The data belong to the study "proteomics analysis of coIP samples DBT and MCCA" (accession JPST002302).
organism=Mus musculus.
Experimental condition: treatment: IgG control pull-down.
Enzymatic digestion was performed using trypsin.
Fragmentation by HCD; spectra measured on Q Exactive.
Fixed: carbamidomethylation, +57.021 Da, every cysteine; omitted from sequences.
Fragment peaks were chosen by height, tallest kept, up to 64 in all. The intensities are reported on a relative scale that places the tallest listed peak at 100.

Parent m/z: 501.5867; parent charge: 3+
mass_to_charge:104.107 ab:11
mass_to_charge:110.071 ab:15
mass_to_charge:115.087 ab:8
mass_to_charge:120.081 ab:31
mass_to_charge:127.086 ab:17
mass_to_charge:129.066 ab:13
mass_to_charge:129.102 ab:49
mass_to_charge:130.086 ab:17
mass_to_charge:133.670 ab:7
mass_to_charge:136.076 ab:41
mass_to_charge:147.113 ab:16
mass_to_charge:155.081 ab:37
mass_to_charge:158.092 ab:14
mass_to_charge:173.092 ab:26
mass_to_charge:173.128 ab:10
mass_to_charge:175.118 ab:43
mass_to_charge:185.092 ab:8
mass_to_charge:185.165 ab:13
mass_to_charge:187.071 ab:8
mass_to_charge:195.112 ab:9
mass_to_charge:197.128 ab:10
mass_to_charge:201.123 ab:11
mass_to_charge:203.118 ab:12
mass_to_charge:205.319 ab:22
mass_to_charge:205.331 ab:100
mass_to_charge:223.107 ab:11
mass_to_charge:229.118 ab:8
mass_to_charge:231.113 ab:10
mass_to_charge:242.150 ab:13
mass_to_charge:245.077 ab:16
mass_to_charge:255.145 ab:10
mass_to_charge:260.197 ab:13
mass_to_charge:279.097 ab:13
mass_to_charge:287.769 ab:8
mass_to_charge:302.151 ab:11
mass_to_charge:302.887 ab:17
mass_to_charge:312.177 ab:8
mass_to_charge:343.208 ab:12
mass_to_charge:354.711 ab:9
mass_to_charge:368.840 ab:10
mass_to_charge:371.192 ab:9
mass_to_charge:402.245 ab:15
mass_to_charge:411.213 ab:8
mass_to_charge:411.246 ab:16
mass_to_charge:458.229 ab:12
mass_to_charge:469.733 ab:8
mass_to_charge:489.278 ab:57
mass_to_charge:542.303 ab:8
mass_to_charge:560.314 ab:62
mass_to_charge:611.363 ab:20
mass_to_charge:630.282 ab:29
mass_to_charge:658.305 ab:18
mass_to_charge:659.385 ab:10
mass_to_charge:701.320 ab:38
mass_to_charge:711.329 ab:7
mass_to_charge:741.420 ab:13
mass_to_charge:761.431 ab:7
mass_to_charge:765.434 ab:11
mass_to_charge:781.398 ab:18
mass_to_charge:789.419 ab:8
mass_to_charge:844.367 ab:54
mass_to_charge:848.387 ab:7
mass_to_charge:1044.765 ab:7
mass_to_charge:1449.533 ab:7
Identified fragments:
* 175.118 = y1
* 402.245 = y3
* 489.278 = y4
* 560.314 = y5
* 659.385 = y6
* 242.150 = b2
* 458.229 = b4
* 658.305 = b6
* 844.367 = b8
* 158.092 = y1-NH3
* 542.303 = y5-H2O
* 711.329 = b7-H2O
Rank 1: K(ac)ATDAEADVASLNR (prob. 60%); or (ac)-KATDAEADVASLNR (prob. 40%)
The site of the modification is ambiguous.
Observed mass: 1501.738 Da